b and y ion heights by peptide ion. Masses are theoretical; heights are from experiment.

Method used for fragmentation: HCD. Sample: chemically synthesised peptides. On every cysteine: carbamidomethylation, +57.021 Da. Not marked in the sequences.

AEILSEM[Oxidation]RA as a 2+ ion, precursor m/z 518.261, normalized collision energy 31
201.09 (86) = b2
246.16 (2) = y2
314.17 (37) = b3
361.68 (3) = y6 2+
393.19 (10) = y3
418.22 (2) = y7 2+
522.23 (12) = y4
609.27 (100) = y5
722.35 (82) = y6
835.43 (32) = y7

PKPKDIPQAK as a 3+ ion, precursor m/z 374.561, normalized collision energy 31
147.11 (15) = y1
218.15 (22) = y2
222.13 (18) = y4 2+
226.15 (51) = b2
283.67 (11) = b5 2+
340.21 (16) = b6 2+
346.21 (10) = y3
443.26 (100) = y4
448.76 (33) = y8 2+
512.81 (9) = y9 2+
556.35 (10) = y5
566.33 (9) = b5
671.37 (21) = y6
799.47 (8) = y7

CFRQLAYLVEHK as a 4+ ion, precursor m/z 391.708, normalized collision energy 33
142.59 (6) = y2 2+
147.11 (45) = y1
207.11 (95) = y3 2+
256.64 (5) = y4 2+
284.17 (99) = y2
296.64 (30) = b4 2+
313.19 (8) = y5 2+
353.18 (27) = b5 2+
388.70 (18) = b6 2+
394.72 (7) = y6 2+
413.21 (41) = y3
464.21 (27) = b3
512.28 (70) = y4
592.27 (39) = b4
625.37 (44) = y5
705.35 (24) = b5
776.39 (100) = b6
788.43 (11) = y6
939.45 (35) = b7

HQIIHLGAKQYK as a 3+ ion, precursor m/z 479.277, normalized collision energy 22
147.11 (4) = y1
266.12 (21) = b2
310.18 (3) = y2
315.18 (76) = b5 2+
371.72 (44) = b6 2+
400.23 (13) = b7 2+
404.24 (63) = y7 2+
472.77 (20) = y8 2+
492.29 (19) = b4
499.80 (4) = b9 2+
529.31 (11) = y9 2+
563.83 (12) = b10 2+
585.85 (54) = y10 2+
629.35 (41) = b5
637.37 (5) = y5
645.36 (24) = b11 2+
649.88 (100) = y11 2+
694.39 (61) = y6
807.47 (22) = y7

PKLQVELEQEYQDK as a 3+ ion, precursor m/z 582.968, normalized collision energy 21
147.11 (6) = y1
226.15 (9) = b2
262.14 (18) = y2
283.69 (3) = b5 2+
341.66 (2) = y5 2+
348.21 (25) = b6 2+
390.20 (16) = y3
404.75 (24) = b7 2+
405.69 (31) = y6 2+
467.30 (11) = b4
469.27 (69) = b8 2+
470.21 (12) = y7 2+
526.75 (26) = y8 2+
533.30 (57) = b9 2+
553.26 (65) = y4
566.37 (21) = b5
591.27 (12) = y9 2+
597.82 (56) = b10 2+
640.80 (14) = y10 2+
679.35 (9) = b11 2+
682.30 (75) = y5
695.41 (31) = b6
743.38 (12) = b12 2+
761.38 (8) = y12 2+
800.90 (12) = b13 2+
808.49 (33) = b7
810.36 (100) = y6
825.42 (7) = y13 2+
937.54 (29) = b8
939.41 (43) = y7
1052.49 (23) = y8
1065.59 (3) = b9
1181.53 (7) = y9